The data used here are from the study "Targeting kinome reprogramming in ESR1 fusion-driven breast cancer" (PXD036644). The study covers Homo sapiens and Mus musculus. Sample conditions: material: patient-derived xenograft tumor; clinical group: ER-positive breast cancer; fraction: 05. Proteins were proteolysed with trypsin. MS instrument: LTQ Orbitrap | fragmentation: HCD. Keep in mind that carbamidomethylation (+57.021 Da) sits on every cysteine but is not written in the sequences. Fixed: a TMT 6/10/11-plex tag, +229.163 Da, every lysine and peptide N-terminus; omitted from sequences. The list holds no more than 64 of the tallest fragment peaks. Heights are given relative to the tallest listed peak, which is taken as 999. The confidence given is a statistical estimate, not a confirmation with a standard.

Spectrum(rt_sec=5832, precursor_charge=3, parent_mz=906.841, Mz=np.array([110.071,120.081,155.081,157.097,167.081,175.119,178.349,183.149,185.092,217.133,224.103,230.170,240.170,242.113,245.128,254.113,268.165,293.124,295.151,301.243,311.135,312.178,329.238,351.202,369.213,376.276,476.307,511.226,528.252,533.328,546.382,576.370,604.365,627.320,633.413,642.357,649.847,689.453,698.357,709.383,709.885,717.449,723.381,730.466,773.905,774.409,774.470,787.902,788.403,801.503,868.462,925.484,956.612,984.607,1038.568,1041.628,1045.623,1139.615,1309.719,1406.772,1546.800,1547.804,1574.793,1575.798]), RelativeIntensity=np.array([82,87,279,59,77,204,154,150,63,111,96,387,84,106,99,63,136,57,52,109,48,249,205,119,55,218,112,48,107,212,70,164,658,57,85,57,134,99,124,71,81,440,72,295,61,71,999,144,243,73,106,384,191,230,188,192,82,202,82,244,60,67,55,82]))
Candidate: VFGALGPIGPSSPGLTLGGLAVSEHR (prob. 99%)
Theoretical neutral mass: 2717.5067 Da | Intensity explained: 71% | Protein: Prostate tumor-overexpressed gene 1 protein (PTOV1, Q86YD1) | Location: 62-87 | Species: Homo sapiens | Observed mass: 2717.501 Da
Labelled peaks: [(774.470, "b6"), (604.365, "b4"), (717.449, "b5"), (230.170, "tag ion"), (925.484, "y9"), (155.081, "int GP"), (312.178, "y2"), (1406.772, "y14"), (984.607, "b8"), (533.328, "b3"), (329.238, "b1"), (175.119, "y1"), (1139.615, "y11"), (1041.628, "b9"), (956.612, "a8"), (1038.568, "y10"), (576.370, "a4"), (268.165, "int LGP"), (698.357, "y6"), (476.307, "b2"), (301.243, "a1"), (528.252, "y4"), (868.462, "y8"), (242.113, "int GPS"), (689.453, "a5"), (224.103, "int GPS-H2O"), (120.081, "immonium F"), (110.071, "immonium H"), (1309.719, "y13"), (167.081, "int PS-H2O"), (185.092, "int PS"), (157.097, "int PS-CO"), (627.320, "y5"), (369.213, "int PGLT"), (295.151, "y2-NH3"), (511.226, "y4-NH3")]